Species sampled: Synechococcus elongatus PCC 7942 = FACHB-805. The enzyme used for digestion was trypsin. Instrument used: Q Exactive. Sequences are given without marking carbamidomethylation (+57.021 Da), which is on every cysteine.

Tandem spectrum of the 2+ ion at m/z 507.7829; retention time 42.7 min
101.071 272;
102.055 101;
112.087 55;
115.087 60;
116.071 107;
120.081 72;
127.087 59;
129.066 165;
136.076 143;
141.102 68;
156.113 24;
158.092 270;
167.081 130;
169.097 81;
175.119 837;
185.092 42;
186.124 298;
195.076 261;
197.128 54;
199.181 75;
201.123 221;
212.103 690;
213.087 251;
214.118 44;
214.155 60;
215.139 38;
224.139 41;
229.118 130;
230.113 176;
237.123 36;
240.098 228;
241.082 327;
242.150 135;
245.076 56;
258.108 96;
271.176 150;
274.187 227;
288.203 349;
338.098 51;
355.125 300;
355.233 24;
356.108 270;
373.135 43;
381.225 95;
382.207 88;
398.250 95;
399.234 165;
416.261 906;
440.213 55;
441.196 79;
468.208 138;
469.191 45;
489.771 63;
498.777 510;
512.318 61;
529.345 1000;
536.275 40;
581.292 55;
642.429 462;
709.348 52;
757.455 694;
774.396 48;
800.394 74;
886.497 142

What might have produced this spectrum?
QEDLIQLR (very high, 99%)

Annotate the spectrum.
y1 at 175.119 | y2 at 288.203 | y3 at 416.261 | y4 at 529.345 | y5 at 642.429 | y6 at 757.455 | y7 at 886.497 | b2 at 258.108 | b3 at 373.135 | y1-NH3 at 158.092 | y2-NH3 at 271.176 | y3-H2O at 398.250 | y3-NH3 at 399.234 | y4-NH3 at 512.318 | b2-H2O at 240.098 | b2-NH3 at 241.082 | b3-H2O at 355.125 | b3-NH3 at 356.108 | b4-H2O at 468.208 | b4-NH3 at 469.191 | b5-H2O at 581.292 | b6-H2O at 709.348 | a1 at 101.071 | a2 at 230.113 | parent-H2O++ at 498.777 | int(DL-CO) at 201.123 | int(IQ-CO) at 214.155 | int(DL) at 229.118 | int(IQ) at 242.150 | int(ED) at 245.076 | int(LIQ) at 355.233 | imm. E at 102.055 | imm. R-NH3 at 112.087

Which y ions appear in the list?
y1, y2, y3, y4, y5, y6 and y7.